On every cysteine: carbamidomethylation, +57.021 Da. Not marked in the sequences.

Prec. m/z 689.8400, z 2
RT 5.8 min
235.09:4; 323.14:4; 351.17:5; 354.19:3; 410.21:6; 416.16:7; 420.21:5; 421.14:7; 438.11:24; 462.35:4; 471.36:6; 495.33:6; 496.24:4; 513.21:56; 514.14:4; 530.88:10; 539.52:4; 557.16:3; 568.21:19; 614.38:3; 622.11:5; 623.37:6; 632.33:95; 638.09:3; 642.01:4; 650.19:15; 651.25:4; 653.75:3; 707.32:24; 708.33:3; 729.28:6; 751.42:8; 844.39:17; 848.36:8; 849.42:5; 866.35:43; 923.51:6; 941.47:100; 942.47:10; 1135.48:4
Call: DKGHPHGHPPGSR (0.99)
Calculated mass: 1377.6650 Da; Share of listed intensity explained: 87%; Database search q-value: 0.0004; Taxon: Mus musculus
Peaks accounted for: 416.16 y4; 513.21 y5; 650.19 y6; 707.32 y7; 354.19 y7 2+; 844.39 y8; 941.47 y9; 471.36 y9 2+; 1135.48 y11; 568.21 y11 2+; 632.33 y12 2+; 438.11 b4; 729.28 b7; 866.35 b8; 923.51 y9-H2O; 420.21 b4-H2O; 421.14 b4-NH3; 848.36 b8-H2O; 410.21 a4; 530.88 b10 2+ or y10-H2O 2+; 514.14 y5 M+1; 651.25 y6 M+1; 708.33 y7 M+1; 942.47 y9 M+1

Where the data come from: The study covers Mus musculus and Rattus norvegicus. Proteins were subjected to digestion with trypsin. The fragments were produced by CID. The fragment scans are low resolution (about ±0.5 m/z).